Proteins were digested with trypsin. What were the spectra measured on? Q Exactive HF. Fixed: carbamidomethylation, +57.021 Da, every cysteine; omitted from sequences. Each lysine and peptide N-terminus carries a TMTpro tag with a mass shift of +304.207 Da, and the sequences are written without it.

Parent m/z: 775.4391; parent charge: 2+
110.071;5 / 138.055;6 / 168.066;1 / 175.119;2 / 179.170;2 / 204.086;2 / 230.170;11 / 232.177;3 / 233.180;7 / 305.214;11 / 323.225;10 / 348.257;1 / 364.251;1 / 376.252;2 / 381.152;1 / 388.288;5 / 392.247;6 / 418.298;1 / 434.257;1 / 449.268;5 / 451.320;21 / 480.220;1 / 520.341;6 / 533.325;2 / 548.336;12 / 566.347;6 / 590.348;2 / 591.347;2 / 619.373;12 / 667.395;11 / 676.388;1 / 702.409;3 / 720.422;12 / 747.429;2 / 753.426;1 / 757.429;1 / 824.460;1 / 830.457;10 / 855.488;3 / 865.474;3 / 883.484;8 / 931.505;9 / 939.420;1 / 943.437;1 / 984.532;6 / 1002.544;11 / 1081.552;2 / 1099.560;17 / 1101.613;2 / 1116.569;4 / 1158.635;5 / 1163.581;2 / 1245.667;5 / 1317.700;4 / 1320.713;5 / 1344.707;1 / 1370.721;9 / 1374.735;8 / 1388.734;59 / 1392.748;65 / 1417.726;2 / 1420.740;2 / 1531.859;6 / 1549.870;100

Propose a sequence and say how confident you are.
SGVATYTDK
Estimated confidence: 99%
Also possible: none found

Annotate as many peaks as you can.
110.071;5 [n/a] / 138.055;6 [n/a] / 168.066;1 [n/a] / 175.119;2 [n/a] / 179.170;2 [n/a] / 204.086;2 [n/a] / 230.170;11 [n/a] / 232.177;3 [n/a] / 233.180;7 [n/a] / 305.214;11 [intact tag] / 323.225;10 [n/a] / 348.257;1 [n/a] / 364.251;1 [a1] / 376.252;2 [n/a] / 381.152;1 [n/a] / 388.288;5 [n/a] / 392.247;6 [b1] / 418.298;1 [n/a] / 434.257;1 [n/a] / 449.268;5 [b2] / 451.320;21 [y1] / 480.220;1 [n/a] / 520.341;6 [a3] / 533.325;2 [n/a] / 548.336;12 [b3] / 566.347;6 [y2] / 590.348;2 [n/a] / 591.347;2 [n/a] / 619.373;12 [b4] / 667.395;11 [y3] / 676.388;1 [n/a] / 702.409;3 [b5-H2O] / 720.422;12 [b5] / 747.429;2 [n/a] / 753.426;1 [n/a] / 757.429;1 [n/a] / 824.460;1 [n/a] / 830.457;10 [y4] / 855.488;3 [a6] / 865.474;3 [b6-H2O] / 883.484;8 [b6] / 931.505;9 [y5] / 939.420;1 [n/a] / 943.437;1 [n/a] / 984.532;6 [b7] / 1002.544;11 [y6] / 1081.552;2 [b8-H2O] / 1099.560;17 [b8] / 1101.613;2 [y7] / 1116.569;4 [n/a] / 1158.635;5 [y8] / 1163.581;2 [n/a] / 1245.667;5 [n/a] / 1317.700;4 [n/a] / 1320.713;5 [n/a] / 1344.707;1 [n/a] / 1370.721;9 [n/a] / 1374.735;8 [n/a] / 1388.734;59 [n/a] / 1392.748;65 [n/a] / 1417.726;2 [n/a] / 1420.740;2 [n/a] / 1531.859;6 [n/a] / 1549.870;100 [precursor]

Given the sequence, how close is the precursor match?
By calculation the m/z is 775.4395, which means an error of -0.5 ppm.

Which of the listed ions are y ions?
y1, y2, y3, y4, y5, y6, y7 and y8.